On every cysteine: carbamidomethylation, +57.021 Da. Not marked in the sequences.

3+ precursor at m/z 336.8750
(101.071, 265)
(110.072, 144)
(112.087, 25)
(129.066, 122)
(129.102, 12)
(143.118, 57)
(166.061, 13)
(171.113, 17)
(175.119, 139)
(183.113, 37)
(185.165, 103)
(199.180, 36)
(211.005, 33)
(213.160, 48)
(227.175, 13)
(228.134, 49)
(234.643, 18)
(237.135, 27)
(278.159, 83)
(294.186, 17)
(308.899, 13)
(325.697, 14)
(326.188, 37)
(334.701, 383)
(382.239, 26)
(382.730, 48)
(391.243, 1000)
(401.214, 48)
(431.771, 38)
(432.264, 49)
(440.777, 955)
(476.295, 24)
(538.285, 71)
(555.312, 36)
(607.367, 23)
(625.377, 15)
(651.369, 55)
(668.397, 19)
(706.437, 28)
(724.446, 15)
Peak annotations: a2 at 101.071 | imm H at 110.072 | imm R-NH3 at 112.087 | b2 at 129.066 | AV-CO internal at 143.118 | AV internal at 171.113 | y1 at 175.119 | VL-CO internal at 185.165 | LL-CO internal at 199.180 | VL internal at 213.160 | LL internal at 227.175 | b3 at 228.134 | y3 2+ at 234.643 | y4 2+ at 278.159 | y7 3+ at 294.186 | y5-H2O 2+ at 325.697 | y5-NH3 2+ at 326.188 | y5 2+ at 334.701 | y6-H2O 2+ at 382.239 | y6-NH3 2+ at 382.730 | y6 2+ at 391.243 | y7-H2O 2+ at 431.771 | y7-NH3 2+ at 432.264 | y7 2+ at 440.777 | y8 2+ at 476.295 | y4-NH3 at 538.285 | y4 at 555.312 | y5-NH3 at 651.369 | y5 at 668.397
Possible peptides: {"GAVLLSHRR": 0.99}
PTMs: none; Calculated monoisotopic mass: 1007.5988 Da; Precursor error: +4.3 ppm

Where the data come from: The sample is from Homo sapiens. Sample details: strain: U2OS; material: cells; method: Q Exactive HF; fraction: F6. Protease used: trypsin. Frag. method: HCD.